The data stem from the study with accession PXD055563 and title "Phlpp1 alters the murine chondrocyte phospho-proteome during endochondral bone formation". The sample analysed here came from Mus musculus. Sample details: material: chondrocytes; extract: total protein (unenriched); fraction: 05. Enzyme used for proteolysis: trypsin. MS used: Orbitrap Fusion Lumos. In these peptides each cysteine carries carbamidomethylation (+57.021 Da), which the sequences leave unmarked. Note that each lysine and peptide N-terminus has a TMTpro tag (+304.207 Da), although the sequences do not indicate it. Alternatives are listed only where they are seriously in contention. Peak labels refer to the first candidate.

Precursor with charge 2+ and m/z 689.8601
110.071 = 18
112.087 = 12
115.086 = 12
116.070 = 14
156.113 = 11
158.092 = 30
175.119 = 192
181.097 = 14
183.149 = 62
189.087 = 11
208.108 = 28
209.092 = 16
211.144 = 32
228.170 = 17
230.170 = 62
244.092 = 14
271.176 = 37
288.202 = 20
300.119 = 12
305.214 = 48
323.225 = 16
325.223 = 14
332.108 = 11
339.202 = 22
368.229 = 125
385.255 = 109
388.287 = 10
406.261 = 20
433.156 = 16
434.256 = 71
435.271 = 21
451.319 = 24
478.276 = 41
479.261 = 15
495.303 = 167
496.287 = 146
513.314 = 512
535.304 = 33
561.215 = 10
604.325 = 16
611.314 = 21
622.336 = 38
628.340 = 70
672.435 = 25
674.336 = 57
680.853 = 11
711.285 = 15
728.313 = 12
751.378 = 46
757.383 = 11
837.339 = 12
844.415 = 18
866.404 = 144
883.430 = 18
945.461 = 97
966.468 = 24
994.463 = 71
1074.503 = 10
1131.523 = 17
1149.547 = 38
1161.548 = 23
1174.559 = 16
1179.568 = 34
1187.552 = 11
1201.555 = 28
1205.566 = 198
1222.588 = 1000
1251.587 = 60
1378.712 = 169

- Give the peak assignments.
  - 112.087: immonium R-NH3
- 158.092: y1-NH3
- 175.119: y1
- 183.149: int PI-CO
- 189.087: int TS
- 211.144: int PI
- 244.092: int DQ
- 271.176: y2-NH3
- 288.202: y2
- 305.214: cleaved tag
- 332.108: int SED
- 339.202: int QPI
- 368.229: y3-NH3
- 385.255: y3
- 406.261: a1
- 433.156: int TSED
- 434.256: b1
- 495.303: y4-H2O
- 496.287: y4-NH3
- 513.314: y4
- 535.304: b2
- 604.325: b3-H2O
- 611.314: y5-NH3
- 622.336: b3
- 628.340: y5
- 680.853: prec-H2O(2+)
- 751.378: b4
- 757.383: y6
- 844.415: y7
- 866.404: b5
- 945.461: y8
- 966.468: a6
- 994.463: b6
- 1378.712: prec

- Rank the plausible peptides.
  ETSEDQPIR
Chance of being right: 0.99